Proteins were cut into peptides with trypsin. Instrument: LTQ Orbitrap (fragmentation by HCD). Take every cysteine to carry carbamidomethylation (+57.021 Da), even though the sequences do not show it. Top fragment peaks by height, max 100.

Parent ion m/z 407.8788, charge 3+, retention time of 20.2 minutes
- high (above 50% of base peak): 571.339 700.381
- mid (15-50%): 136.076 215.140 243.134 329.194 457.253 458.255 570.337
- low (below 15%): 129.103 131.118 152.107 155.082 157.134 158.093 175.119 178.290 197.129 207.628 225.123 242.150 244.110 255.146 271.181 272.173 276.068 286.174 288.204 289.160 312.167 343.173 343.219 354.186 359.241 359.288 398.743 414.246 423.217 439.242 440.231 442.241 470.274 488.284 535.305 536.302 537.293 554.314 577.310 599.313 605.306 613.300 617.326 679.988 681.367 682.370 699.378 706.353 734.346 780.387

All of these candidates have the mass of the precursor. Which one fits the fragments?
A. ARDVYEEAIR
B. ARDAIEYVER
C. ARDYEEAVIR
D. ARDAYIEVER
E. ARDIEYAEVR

Candidate A. Matched fragment ions of the b and y series: 11 for A, 3 for B, 4 for C, 3 for D and 3 for E.

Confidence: 99%
Peaks accounted for: immonium Y at 136.076; y1-NH3 at 158.093; y1 at 175.119; y2 at 288.204; b3 at 343.173; y3 at 359.241; a4 at 414.246; y7++ at 440.231; b4 at 442.241; y4-H2O at 470.274; y4 at 488.284; a5 at 577.310; y5-H2O at 599.313; b5 at 605.306; y5 at 617.326; a6 at 706.353; b6 at 734.346; y6 at 780.387
Probably mixed in: LELQGPR, charge 2, m/z 406.74; its peaks: b2 at 243.134; y2 at 272.173; y3 at 329.194; y4 at 457.253; y5 at 570.337; y6 at 699.378